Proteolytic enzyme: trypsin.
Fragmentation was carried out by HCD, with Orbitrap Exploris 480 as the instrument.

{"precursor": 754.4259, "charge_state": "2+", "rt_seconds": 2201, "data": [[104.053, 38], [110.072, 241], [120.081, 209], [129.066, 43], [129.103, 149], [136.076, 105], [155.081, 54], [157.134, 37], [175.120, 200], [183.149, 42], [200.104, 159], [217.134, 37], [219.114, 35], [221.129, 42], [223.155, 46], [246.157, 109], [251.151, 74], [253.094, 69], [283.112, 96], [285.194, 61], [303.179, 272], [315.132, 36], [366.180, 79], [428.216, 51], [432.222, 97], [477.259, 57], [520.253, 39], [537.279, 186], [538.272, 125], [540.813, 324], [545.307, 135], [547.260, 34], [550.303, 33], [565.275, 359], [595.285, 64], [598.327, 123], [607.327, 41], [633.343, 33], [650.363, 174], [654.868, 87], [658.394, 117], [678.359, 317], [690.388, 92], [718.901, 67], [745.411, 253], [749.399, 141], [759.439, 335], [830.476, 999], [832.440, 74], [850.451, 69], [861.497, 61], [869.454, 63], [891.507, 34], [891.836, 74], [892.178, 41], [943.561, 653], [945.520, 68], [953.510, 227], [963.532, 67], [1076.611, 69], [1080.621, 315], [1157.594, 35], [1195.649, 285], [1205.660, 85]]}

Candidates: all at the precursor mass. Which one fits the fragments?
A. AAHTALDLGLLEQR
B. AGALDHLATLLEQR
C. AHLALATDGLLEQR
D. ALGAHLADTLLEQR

It is B, AGALDHLATLLEQR.

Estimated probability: 0.90
Fragment matches: 175.120 y_1 | 303.179 y_2 | 432.222 y_3 | 545.307 y_4 | 658.394 y_5 | 759.439 y_6 | 830.476 y_7 | 943.561 y_8 | 1080.621 y_9 | 540.813 y_9^2 | 1195.649 y_10 | 598.327 y_10^2 | 654.868 y_11^2 | 690.388 y_12^2 | 718.901 y_13^2 | 129.066 b_2 | 200.104 b_3 | 428.216 b_5 | 565.275 b_6 | 678.359 b_7 | 749.399 b_8 | 850.451 b_9 | 963.532 b_10 | 1076.611 b_11 | 1205.660 b_12 | 547.260 b_6-H2O | 832.440 b_9-H2O | 945.520 b_10-H2O | 537.279 a_6 | 650.363 a_7 | 745.411 prec-H2O^2 | 223.155 internal-HL-CO | 251.151 internal-HL | 253.094 internal-DH | 366.180 internal-LDH | 110.072 immonium H